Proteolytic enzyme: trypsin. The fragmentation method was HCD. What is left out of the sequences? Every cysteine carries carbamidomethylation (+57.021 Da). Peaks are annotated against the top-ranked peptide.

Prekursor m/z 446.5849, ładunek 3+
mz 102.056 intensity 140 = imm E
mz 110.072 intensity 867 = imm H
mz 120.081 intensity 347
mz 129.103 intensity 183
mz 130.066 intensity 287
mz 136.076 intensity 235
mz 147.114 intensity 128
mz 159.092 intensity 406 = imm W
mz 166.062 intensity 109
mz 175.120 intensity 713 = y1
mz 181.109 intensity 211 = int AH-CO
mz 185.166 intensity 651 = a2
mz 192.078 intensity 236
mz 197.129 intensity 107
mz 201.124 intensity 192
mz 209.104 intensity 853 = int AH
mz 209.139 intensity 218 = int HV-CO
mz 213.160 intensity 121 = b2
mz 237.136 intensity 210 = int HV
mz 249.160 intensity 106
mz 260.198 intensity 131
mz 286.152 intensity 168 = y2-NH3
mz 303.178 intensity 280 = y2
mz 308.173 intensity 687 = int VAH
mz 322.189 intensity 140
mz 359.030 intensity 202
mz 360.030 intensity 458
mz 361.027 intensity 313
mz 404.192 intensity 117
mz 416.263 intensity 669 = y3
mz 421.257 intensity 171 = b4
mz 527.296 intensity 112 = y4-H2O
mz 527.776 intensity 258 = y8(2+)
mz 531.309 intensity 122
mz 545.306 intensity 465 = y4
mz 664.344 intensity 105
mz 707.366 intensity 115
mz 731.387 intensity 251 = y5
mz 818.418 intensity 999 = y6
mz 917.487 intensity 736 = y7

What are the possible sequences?
LVAHVSWELQR - 0.99

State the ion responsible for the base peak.
Assignment for m/z 818.418: y6, i.e. the last 6 residues (SWELQR), charge 1+.

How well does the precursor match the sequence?
The theoretical m/z is 446.5823, which gives an error of +5.7 ppm.